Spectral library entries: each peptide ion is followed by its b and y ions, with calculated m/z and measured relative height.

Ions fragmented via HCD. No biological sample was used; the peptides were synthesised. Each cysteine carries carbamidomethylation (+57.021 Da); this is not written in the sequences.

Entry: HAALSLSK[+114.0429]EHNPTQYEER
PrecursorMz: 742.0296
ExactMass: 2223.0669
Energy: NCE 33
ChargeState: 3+
175.12[170] y1
209.10[769] b2
280.14[230] b3
304.16[150] y2
393.22[90] b4
587.27[50] y9 2+
594.81[60] b10 2+
596.27[130] y4
651.83[100] b11 2+
724.33[120] y5
816.37[110] y12 2+
872.92[70] y13 2+
916.43[220] y14 2+
922.43[999] y7
972.97[150] y15 2+
1008.49[360] y16 2+
1036.47[370] y8
1044.01[170] y17 2+
1051.55[60] b9
1173.53[240] y9
1302.57[120] y10

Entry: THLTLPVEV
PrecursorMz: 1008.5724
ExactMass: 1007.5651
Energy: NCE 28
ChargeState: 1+
239.11[346] b2
247.13[38] y2
352.20[500] b3
443.25[423] y4
453.25[666] b4
556.33[154] y5
566.33[999] b5
657.38[26] y6
663.38[64] b6
762.45[102] b7
770.47[38] y7
891.49[166] b8

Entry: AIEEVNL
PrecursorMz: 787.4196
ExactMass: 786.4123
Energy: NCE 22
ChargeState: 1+
185.13[60] b2
246.14[60] y2
314.17[80] b3
345.21[100] y3
443.21[679] b4
474.26[90] y4
542.28[999] b5
603.30[140] y5
656.33[330] b6

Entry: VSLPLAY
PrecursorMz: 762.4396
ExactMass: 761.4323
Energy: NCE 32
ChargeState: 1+
182.08[74] y1
187.11[53] b2
253.12[189] y2
300.19[95] b3
366.20[84] y3
397.24[84] b4
463.26[999] y4
576.34[74] y5

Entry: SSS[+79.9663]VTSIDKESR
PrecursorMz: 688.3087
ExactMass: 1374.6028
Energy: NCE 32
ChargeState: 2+
175.07[40] b2
175.12[150] y1
262.15[200] y2
391.19[80] y3
417.72[100] y7 2+
468.24[240] y8 2+
517.78[300] y9 2+
519.29[320] y4
634.32[440] y5
747.40[240] y6
834.43[559] y7
935.48[999] y8
1034.55[470] y9

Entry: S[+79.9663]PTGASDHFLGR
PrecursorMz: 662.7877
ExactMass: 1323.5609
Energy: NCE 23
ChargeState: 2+
175.12[20] y1
232.14[100] y2
265.06[70] b2
345.22[60] y3
366.11[70] b3
480.24[120] y9 2+
492.29[70] y4
494.16[50] b5
530.76[939] y10 2+
579.29[999] y11 2+
629.35[140] y5
696.22[40] b7
744.38[60] y6
831.41[200] y7
959.47[290] y9
980.35[40] b9
1093.44[60] b10

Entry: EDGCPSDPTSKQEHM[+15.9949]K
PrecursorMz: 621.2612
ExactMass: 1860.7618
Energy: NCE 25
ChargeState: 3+
245.08[30] b2
462.13[50] b4
551.27[120] y9 2+
608.78[30] y10 2+
652.30[40] y11 2+
700.83[999] y12 2+
761.24[10] b7
780.84[30] y13 2+
809.35[100] y14 2+
866.87[20] y15 2+

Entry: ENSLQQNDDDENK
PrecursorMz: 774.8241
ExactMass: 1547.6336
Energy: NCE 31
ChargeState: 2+
244.09[552] b2
261.16[641] y2
331.12[895] b3
390.20[373] y3
620.25[328] y5
735.28[552] y6
849.32[999] y7
977.38[522] y8
1105.44[820] y9
1218.52[537] y10